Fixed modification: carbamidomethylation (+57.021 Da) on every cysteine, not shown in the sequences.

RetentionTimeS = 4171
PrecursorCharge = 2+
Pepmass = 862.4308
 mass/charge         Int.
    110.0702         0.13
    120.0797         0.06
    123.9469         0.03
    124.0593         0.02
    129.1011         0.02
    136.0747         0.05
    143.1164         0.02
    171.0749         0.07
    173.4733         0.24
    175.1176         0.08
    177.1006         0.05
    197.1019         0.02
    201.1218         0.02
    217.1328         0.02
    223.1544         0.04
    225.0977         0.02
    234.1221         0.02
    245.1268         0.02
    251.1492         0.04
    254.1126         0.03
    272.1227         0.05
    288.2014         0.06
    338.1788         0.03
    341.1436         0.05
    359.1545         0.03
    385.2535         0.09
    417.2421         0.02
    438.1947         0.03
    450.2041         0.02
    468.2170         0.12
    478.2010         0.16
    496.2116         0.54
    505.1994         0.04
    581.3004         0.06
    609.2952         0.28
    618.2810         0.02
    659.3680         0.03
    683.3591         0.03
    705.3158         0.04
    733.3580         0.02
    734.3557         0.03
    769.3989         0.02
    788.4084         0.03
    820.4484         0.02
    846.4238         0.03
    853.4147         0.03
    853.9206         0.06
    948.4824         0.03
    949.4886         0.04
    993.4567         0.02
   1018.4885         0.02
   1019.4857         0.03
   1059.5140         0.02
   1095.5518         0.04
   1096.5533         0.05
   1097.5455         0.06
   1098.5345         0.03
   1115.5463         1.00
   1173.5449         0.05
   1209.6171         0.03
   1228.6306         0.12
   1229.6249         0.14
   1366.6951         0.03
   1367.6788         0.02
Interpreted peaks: y1 175.1176, y2 288.2014, y3 417.2421, y5 659.3680, y6 788.4084, y8 1018.4885, y9 1115.5463, y10 1228.6306, b2 171.0749, b3 272.1227, b4 359.1545, b5 496.2116, b6 609.2952, y9-H2O 1097.5455, y9-NH3 1098.5345, b3-H2O 254.1126, b4-H2O 341.1436, b5-H2O 478.2010, a5 468.2170, a6 581.3004, parent-H2O 2+ 853.4147, int. SH-CO 197.1019, int. HI-CO 223.1544, int. SH 225.0977, int. HI 251.1492, int. SHI 338.1788, H immonium 110.0702, y10 iso1 1229.6249
Peptide matches:
  (+42.01)-AGTSHIPTEELEELR - 99%
Chemical formula: C73H118N20O28; Calculated monoisotopic mass: 1722.8424 Da; Intensity explained: 71%; Bonds covered: 11 of 14; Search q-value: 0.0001; Residues whose order the peaks leave open: A1-G2, T8-E9, L11-E12

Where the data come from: This sample is of Labeo rohita origin. Sample details: material: intestine tissue; treatment: vehicle (PBS injection); time: 48 hours post infection. Digestion of the proteins employed trypsin. How were the spectra acquired? On Orbitrap Fusion, using HCD.